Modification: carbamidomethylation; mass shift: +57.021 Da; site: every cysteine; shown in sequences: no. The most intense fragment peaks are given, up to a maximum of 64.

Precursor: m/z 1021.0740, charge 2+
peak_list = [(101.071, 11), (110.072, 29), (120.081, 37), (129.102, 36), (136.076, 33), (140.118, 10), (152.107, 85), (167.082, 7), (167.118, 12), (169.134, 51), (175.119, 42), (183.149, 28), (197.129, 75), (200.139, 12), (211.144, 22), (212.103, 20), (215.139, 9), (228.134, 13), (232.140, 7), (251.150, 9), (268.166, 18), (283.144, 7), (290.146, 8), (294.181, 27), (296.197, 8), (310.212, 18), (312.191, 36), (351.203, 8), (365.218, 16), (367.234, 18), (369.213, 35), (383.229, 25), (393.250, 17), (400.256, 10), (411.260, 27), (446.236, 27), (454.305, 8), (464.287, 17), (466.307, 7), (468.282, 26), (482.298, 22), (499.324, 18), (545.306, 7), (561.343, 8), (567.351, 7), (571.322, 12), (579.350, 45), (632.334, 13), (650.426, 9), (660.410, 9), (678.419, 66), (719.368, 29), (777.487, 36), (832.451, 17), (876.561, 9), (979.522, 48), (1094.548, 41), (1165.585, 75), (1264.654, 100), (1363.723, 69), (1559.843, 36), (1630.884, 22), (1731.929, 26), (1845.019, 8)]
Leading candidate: VPITAK(cr)VVADFLSSVGVDR
ID confidence: near certain, 99%
Could also be: none in contention
Formula: C93H153N23O28
Mass error: +3.9 ppm
Share of listed intensity explained: 77%
Bond coverage: 16 of 18
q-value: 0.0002
Observed mass: 2040.133 Da
Peak assignments:
- 120.081: F immonium
- 169.134: a2
- 175.119: y1
- 183.149: int PI-CO
- 197.129: b2
- 211.144: int PI
- 215.139: int IT
- 268.166: int AK(cr)
- 290.146: y2
- 294.181: int PIT-H2O
- 296.197: int K(cr)V
- 310.212: b3
- 312.191: int PIT
- 351.203: int TAK(cr)-H2O
- 367.234: int AK(cr)V
- 369.213: int TAK(cr)
- 383.229: int PITA
- 393.250: b4-H2O
- 411.260: b4
- 446.236: y4
- 454.305: a5
- 464.287: b5-H2O
- 468.282: int TAK(cr)V
- 482.298: b5
- 545.306: y5
- 579.350: int PITAK(cr)
- 632.334: y6
- 650.426: a6
- 660.410: b6-H2O
- 678.419: b6
- 719.368: y7
- 777.487: b7
- 832.451: y8
- 876.561: b8
- 979.522: y9
- 1094.548: y10
- 1165.585: y11
- 1264.654: y12
- 1363.723: y13
- 1559.843: y14
- 1630.884: y15
- 1731.929: y16
- 1845.019: y17

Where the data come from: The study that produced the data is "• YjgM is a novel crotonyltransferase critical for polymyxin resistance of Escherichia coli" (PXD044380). This one is from Escherichia coli. Conditions of this sample: material: whole-cell protein; genotype: wild type; extract: crotonyl-lysine peptide enrichment. Proteolysis: trypsin. Spectra were recorded on Q Exactive using HCD fragmentation.